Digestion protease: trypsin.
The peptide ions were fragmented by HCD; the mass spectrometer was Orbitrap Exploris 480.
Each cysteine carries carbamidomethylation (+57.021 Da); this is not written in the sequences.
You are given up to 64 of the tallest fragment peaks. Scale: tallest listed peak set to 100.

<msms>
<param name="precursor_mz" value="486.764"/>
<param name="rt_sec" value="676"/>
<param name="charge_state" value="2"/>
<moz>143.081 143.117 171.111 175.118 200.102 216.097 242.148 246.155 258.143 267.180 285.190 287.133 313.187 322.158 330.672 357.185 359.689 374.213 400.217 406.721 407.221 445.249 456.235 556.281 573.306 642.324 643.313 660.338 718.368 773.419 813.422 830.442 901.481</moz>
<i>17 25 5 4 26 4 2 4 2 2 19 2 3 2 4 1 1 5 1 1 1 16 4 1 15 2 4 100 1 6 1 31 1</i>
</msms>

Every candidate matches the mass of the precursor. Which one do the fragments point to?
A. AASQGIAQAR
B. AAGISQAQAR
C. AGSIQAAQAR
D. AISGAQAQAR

The answer is B, AAGISQAQAR. Count the b and y ions that match: 7 for A, 14 for B, 6 for C and 7 for D.

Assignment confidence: secure
Fragment ions:
143.081,b2
143.117,GI-CO internal
171.111,GI internal
175.118,y1
200.102,b3
216.097,SQ internal
242.148,AGI internal
246.155,y2
258.143,GIS internal
285.190,a4
287.133,SQA internal
313.187,b4
322.158,y6-NH3++
330.672,y6++
357.185,y3-NH3
374.213,y3
400.217,b5
406.721,y8-H2O++
445.249,y4
556.281,y5-NH3
573.306,y5
642.324,y6-H2O
643.313,y6-NH3
660.338,y6
773.419,y7
813.422,y8-NH3
830.442,y8
901.481,y9